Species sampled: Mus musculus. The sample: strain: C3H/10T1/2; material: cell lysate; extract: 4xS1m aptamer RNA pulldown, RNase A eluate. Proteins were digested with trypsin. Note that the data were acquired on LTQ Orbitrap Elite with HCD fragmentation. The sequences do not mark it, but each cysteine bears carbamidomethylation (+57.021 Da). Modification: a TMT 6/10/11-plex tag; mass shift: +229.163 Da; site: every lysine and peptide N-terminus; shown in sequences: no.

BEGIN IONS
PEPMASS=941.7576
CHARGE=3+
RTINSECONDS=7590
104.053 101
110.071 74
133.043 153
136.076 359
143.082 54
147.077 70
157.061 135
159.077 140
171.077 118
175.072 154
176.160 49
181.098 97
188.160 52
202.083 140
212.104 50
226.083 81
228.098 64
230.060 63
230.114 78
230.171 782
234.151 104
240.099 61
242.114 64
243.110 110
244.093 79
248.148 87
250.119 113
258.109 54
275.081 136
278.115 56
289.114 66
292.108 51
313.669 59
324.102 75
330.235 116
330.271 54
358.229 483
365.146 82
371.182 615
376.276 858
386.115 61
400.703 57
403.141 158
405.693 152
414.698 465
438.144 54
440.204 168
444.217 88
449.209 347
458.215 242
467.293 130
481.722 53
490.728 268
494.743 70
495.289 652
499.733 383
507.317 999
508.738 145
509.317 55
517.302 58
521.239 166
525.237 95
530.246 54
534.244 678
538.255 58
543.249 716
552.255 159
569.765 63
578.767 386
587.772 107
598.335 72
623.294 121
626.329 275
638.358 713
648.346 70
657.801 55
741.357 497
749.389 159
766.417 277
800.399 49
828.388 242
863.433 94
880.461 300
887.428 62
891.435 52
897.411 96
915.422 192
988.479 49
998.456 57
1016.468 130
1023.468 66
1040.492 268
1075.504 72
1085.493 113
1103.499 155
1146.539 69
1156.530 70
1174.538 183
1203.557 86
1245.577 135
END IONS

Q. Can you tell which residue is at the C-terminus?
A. Lysine, i.e. K.

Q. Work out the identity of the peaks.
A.
- 376.276: y1
- 507.317: y2
- 638.358: y3
- 766.417: y4
- 880.461: y5
- 1040.492: y6
- 1203.557: y7
- 358.229: b1
- 495.289: b2
- 248.148: b2^2+
- 626.329: b3
- 313.669: b3^2+
- 741.357: b4
- 371.182: b4^2+
- 828.388: b5
- 414.698: b5^2+
- 915.422: b6
- 458.215: b6^2+
- 1016.468: b7
- 508.738: b7^2+
- 1103.499: b8
- 552.255: b8^2+
- 1174.538: b9
- 587.772: b9^2+
- 1245.577: b10
- 623.294: b10^2+
- 749.389: y4-NH3
- 863.433: y5-NH3
- 1023.468: y6-NH3
- 405.693: b5-H2O^2+
- 897.411: b6-H2O
- 449.209: b6-H2O^2+
- 499.733: b7-H2O^2+
- 1085.493: b8-H2O
- 543.249: b8-H2O^2+
- 1156.530: b9-H2O
- 578.767: b9-H2O^2+
- 657.801: b11-H2O^2+
- 330.235: a1
- 467.293: a2
- 598.335: a3
- 800.399: a5
- 887.428: a6
- 988.479: a7
- 1075.504: a8
- 1146.539: a9
- 143.082: int AA
- 147.077: int SS-CO
- 157.061: int SS-H2O
- 159.077: int SA
- 175.072: int SS
- 202.083: int SN
- 212.104: int SAA-H2O
- 230.114: int SAA
- 243.110: int NQ
- 250.119: int NY-CO
- 275.081: int CN
- 278.115: int NY
- 289.114: int SSN
- 324.102: int YC
- 365.146: int SNY
- 403.141: int CNQ
- 438.144: int NYC
- 104.053: M immonium
- 110.071: H immonium
- 133.043: C(cam) immonium
- 136.076: Y immonium
- 230.171: intact tag

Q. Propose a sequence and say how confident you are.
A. QHMDSSTSAASSSNYCNQMMK
P(correct): 99%

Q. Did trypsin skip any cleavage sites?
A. No.